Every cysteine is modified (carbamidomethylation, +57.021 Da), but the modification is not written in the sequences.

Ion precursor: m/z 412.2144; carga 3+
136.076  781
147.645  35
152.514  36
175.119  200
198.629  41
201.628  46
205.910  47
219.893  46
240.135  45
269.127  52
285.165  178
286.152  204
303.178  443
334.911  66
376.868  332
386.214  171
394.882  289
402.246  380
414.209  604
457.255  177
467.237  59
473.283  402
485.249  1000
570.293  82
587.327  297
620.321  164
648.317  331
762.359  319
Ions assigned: 175.12 (y1 +R) | 303.18 (y2 +Q) | 402.25 (y3 +V) | 201.63 (y3^2+) | 473.28 (y4 +A) | 587.33 (y5 +N) | 285.17 (b2 +RQ) | 414.21 (b3 +E) | 485.25 (b4 +A) | 648.32 (b5 +Y) | 762.36 (b6 +N) | 286.15 (y2-NH3) | 570.29 (y5-NH3) | 467.24 (b4-H2O) | 386.21 (a3) | 457.26 (a4) | 136.08 (imm. Y)
ID: RQEAYNAVQR (prob. 99%)
Chemical formula: C51H83N19O17; Mass error: -0.0 ppm; Bonds covered: 8 of 9; Precursor neutral mass: 1233.621 Da; Order not shown by the fragments: R1-Q2

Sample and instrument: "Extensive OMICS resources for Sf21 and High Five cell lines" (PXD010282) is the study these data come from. The study covers Spodoptera frugiperda and Trichoplusia ni. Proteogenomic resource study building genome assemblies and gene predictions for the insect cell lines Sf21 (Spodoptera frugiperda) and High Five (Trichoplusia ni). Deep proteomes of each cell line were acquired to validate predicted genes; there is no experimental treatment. Sample conditions: strain: High Five; material: cells; extract: tryptic peptides, high pH reversed-phase prefractionated; method: MaxQuant Andromeda peak list, HCD FTMS. Digestion: trypsin. Fragments with a clear isotope pattern were recalculated as singly charged ions.